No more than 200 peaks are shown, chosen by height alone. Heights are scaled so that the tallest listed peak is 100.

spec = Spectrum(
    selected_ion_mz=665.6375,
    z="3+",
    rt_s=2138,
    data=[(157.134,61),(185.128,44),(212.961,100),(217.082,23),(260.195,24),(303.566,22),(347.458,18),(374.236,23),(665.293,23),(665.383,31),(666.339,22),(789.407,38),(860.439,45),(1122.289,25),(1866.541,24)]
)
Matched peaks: 260.195 y2 +LK, 374.236 y3 +N, 789.407 y7, 860.439 y8 +A, 185.128 b2 +AL, 157.134 a2, 217.082 int SE
Peptide matches:
#1 ALSESQEENM(+15.99)ADNSVNLK (prob. 90%)
Modifications: oxidation on M10; Calculated monoisotopic mass: 1993.8899 Da; Mass error: +0.4 ppm; Share of listed intensity explained: 49%; Cleavages seen: 5 of 17; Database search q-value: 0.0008; Protein's organism: Bos taurus; Neutral mass: 1993.891 Da; Order taken from the database: A1-L2, S3-M10, D12-V15, L17-K18

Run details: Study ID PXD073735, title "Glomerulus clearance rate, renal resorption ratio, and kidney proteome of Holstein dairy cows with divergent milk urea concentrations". The sample was taken from Bos taurus. Experimental condition: strain: German Holstein; material: kidney cortex and medulla; medium: total mixed ration, 15% crude protein. Cleavage enzyme: trypsin. Measured on Q Exactive HF.